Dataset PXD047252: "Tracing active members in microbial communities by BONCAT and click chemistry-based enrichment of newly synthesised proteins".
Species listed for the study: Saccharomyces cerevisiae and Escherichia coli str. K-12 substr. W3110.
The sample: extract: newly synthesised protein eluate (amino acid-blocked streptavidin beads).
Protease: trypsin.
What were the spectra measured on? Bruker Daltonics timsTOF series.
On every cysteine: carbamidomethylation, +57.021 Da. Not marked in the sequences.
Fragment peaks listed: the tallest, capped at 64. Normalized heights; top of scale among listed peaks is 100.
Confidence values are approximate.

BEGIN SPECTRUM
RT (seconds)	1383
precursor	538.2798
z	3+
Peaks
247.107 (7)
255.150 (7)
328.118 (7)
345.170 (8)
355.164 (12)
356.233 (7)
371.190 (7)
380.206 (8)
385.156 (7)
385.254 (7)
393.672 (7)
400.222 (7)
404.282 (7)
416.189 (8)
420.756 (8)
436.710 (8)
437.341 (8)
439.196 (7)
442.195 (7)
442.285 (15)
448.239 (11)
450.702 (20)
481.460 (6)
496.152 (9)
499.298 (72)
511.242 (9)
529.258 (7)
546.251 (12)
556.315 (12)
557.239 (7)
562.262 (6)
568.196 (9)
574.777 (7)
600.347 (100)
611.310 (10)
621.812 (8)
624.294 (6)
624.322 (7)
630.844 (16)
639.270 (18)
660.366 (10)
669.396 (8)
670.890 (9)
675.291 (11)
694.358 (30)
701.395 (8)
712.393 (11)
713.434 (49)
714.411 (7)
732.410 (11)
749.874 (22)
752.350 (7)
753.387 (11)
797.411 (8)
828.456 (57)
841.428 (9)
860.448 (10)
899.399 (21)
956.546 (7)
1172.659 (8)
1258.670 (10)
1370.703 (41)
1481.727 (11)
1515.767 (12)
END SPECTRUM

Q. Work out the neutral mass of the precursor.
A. With 1.00728 as the proton mass, (m/z − 1.00728) × 3 = 1611.818 Da.

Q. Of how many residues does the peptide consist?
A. 16 residues.

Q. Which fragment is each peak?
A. 255.150 = y2-NH3; 355.164 = b3; 385.254 = y3; 442.195 = b4; 442.285 = y4; 450.702 = b9²⁺; 499.298 = y5; 600.347 = y6; 639.270 = b7-H2O; 694.358 = y14²⁺; 713.434 = y7; 749.874 = y15-NH3²⁺; 828.456 = y8; 956.546 = y9; 1258.670 = y13; 1370.703 = y14-NH3; 1515.767 = y15

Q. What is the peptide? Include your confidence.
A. PQESGGTKDITGGLPR
Certainty: confident
Competing matches: -

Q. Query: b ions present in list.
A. b3, b4 and b9.

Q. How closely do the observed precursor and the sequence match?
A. With a calculated m/z of 538.2812, the error comes to -2.5 ppm.